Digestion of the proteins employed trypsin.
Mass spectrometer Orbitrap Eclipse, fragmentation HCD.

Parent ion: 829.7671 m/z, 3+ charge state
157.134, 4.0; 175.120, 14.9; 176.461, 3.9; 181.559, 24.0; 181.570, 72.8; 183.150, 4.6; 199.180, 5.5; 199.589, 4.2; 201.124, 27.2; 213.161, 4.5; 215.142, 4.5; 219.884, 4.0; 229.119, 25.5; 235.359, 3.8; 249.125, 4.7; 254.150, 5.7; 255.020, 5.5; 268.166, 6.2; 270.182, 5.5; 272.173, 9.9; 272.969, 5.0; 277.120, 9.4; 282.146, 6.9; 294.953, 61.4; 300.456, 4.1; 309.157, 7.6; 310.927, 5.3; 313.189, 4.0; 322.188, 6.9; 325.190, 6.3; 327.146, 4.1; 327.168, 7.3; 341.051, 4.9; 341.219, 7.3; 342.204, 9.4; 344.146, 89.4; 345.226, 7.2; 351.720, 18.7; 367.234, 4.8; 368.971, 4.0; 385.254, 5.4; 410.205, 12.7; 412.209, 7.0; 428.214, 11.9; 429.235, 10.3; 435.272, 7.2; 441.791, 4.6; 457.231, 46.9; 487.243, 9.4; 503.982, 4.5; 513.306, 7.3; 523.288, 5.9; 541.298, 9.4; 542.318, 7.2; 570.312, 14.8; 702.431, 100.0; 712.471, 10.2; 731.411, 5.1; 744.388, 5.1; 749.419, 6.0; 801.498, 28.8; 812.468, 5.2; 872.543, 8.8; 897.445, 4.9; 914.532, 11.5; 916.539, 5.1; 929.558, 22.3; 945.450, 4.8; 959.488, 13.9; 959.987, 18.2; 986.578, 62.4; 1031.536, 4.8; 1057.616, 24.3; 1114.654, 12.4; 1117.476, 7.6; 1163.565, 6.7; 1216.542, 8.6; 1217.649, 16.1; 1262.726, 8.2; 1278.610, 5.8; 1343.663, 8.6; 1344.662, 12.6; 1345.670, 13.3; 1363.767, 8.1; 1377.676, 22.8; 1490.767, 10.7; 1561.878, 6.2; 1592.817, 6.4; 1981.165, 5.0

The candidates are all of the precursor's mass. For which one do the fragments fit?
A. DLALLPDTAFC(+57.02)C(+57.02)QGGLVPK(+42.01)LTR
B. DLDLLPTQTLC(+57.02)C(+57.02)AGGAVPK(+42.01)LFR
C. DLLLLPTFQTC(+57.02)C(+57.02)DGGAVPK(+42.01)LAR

B fits best. Matched b and y ions stand at 2 for A, 18 for B and 3 for C.

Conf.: 99%
Peak assignments: y1 175.120, a2 201.124, int. TL 215.142, b2 229.119, int. PK(+42.01) 268.166, int. PTQ-H2O 309.157, y2 322.188, int. GAVP 325.190, int. PTQ 327.168, int. LDL 342.204, b3 344.146, y5²⁺ 351.720, int. VPK(+42.01) 367.234, int. PTQT 428.214, a4 429.235, y3 435.272, b4 457.231, int. PTQTL 541.298, a5 542.318, b5 570.312, y5 702.431, y6 801.498, y7 872.543, y8 929.558, y17²⁺ 959.488, y17²⁺ isotope 959.987, y9 986.578, y10 1057.616, y11 1217.649, y12 1377.676, y13 1490.767